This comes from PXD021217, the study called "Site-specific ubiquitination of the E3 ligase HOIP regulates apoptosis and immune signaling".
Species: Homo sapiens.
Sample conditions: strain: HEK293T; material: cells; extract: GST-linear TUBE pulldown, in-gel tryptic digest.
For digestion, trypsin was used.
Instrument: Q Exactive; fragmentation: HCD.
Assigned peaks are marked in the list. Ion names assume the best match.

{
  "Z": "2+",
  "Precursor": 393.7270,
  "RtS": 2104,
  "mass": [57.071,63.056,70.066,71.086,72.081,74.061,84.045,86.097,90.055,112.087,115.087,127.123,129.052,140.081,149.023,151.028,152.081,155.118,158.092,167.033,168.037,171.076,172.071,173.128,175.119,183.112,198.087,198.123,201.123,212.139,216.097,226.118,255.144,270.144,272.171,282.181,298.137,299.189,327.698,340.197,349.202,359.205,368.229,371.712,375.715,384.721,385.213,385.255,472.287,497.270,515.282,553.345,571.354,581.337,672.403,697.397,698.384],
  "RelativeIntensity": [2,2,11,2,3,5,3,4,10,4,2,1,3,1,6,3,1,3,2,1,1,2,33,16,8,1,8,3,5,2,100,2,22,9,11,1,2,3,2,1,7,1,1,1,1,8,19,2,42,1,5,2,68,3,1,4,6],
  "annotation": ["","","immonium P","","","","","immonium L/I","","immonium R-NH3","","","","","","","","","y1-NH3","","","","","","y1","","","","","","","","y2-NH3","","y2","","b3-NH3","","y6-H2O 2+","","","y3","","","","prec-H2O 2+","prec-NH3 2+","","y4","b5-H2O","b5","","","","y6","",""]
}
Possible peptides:
#1 NSLLSPR, probability 90%
Theoretical neutral mass: 785.4396 Da
Share of listed intensity explained: 30%
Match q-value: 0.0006
Precursor neutral mass: 785.439 Da